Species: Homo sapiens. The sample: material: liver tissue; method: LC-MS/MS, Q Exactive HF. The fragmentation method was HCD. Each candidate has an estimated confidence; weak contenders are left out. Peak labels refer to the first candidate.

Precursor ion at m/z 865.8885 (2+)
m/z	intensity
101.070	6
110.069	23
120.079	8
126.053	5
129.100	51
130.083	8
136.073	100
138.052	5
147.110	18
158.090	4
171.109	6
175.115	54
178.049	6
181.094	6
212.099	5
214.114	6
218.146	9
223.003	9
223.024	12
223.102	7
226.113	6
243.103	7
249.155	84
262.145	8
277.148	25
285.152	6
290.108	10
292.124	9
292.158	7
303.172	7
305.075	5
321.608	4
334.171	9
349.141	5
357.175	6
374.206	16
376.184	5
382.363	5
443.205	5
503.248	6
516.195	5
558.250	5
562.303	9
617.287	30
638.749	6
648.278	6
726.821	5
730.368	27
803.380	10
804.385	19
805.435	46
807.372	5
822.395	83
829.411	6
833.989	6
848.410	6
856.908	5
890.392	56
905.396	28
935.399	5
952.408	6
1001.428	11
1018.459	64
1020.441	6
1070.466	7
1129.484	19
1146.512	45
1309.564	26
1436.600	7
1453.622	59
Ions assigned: 101.070 -> imm. Q, 136.073 -> imm. Y, 158.090 -> y_1-NH3, 303.172 -> y_2, 334.171 -> b_3, 503.248 -> y_4, 1001.428 -> y_8-NH3, 1018.459 -> y_8, 1129.484 -> y_9-H2O, 1436.600 -> y_12-H2O
Suggested sequence: YIGSYQ[+0.9840]QC[+57.0215]INEAQR
Confidence: 80%
Could also be: YIGSYQQC[+57.0215]INEAQR isolated at M+1 (10%); anything else (10%)
A deamidated peptide is hard to tell from a heavier isotope of the unmodified one.
Source protein: Coatomer subunit epsilon (COPE, O14579) | Position in protein: 27-40 | Organism: Homo sapiens | Measured neutral mass: 1729.762 Da